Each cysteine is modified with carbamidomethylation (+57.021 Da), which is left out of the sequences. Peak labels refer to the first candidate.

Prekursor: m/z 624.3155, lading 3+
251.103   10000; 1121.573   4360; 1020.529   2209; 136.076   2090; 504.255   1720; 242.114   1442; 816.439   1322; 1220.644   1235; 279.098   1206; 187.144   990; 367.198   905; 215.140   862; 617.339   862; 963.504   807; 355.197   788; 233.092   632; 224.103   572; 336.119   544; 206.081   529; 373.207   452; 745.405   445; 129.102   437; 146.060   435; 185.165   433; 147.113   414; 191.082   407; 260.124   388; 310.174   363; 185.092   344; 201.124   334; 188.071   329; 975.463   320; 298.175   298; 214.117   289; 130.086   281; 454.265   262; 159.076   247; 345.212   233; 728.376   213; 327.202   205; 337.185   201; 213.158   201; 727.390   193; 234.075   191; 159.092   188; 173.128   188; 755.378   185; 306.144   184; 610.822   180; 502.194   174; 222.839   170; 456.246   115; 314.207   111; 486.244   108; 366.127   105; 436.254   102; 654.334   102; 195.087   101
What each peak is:
m/z 147.113: y1 +K
m/z 310.174: y2 +Y
m/z 367.198: y3 +G
m/z 504.255: y4 +H
m/z 617.339: y5 +I
m/z 745.405: y6 +Q
m/z 373.207: y6++
m/z 816.439: y7 +A
m/z 963.504: y8 +F
m/z 1020.529: y9 +G
m/z 1121.573: y10 +T
m/z 1220.644: y11 +V
m/z 610.822: y11++
m/z 279.098: b2 +DY
m/z 336.119: b3 +G
m/z 129.102: y1-H2O
m/z 130.086: y1-NH3
m/z 486.244: y4-H2O
m/z 728.376: y6-NH3
m/z 251.103: a2
m/z 159.076: internal-GT
m/z 173.128: internal-VT-CO
m/z 185.165: internal-LV-CO
m/z 187.144: internal-TL-CO
m/z 195.087: internal-HG
m/z 201.124: internal-VT
m/z 213.158: internal-LV
m/z 215.140: internal-TL
m/z 242.114: internal-GTT-H2O
m/z 260.124: internal-GTT
m/z 306.144: internal-TGF
m/z 314.207: internal-TLV
m/z 136.076: Imm-Y
Best match: DYGTTLVTGFAQIHGYK - very high
Modified residues: none | Matched intensity: 83% | Precursor neutral mass: 1869.925 Da | Residues the ladder does not order: D1-Y2, T4-L6

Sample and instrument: Origin (species): Verticillium dahliae JR2. Protease: trypsin. The instrument used was Q Exactive HF. Peaks come from MaxQuant's processed lists, in which most multiply charged fragments are given as 1+.